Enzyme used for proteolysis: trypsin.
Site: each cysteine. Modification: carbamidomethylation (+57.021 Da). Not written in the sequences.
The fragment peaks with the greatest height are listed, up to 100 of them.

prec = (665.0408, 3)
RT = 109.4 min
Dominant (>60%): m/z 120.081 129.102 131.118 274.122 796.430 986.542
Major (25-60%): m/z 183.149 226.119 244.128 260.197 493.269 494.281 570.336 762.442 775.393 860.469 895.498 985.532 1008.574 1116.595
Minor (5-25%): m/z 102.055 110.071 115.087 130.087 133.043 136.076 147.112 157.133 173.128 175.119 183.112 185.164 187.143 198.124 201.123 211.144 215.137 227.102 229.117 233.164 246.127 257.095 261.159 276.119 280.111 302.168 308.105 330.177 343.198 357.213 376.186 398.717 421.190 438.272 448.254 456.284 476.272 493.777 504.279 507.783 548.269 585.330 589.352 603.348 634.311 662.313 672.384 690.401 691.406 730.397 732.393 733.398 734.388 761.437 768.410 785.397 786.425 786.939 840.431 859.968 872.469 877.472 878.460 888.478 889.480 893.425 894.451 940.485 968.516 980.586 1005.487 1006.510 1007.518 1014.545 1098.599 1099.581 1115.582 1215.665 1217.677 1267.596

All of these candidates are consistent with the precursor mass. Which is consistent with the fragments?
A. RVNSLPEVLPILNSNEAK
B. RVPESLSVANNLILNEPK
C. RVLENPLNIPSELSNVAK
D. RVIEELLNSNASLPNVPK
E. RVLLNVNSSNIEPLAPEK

A - RVNSLPEVLPILNSNEAK.

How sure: 99%
Identified fragments:
* 102.06 = imm. E
* 120.08 = b2-NH3^2
* 129.10 = y1-H2O
* 130.09 = y1-NH3
* 147.11 = y1
* 201.12 = y2-NH3
* 398.72 = b7^2
* 438.27 = int PILN
* 448.25 = b8^2
* 493.27 = y9^2
* 548.27 = y5
* 570.34 = b5
* 662.31 = y6
* 775.39 = y7
* 796.43 = b7
* 860.47 = y16-H2O^2
* 888.48 = y8
* 895.50 = b8
* 980.59 = a9
* 985.53 = y9
* 986.54 = y9 isotope
* 1008.57 = b9
Probably co-isolated: LCFLDKVEPQATISEIK (3+), giving y2 260.20, b2 274.12, b3 421.19, y4 476.27, y5 589.35, y6 690.40, y7 761.44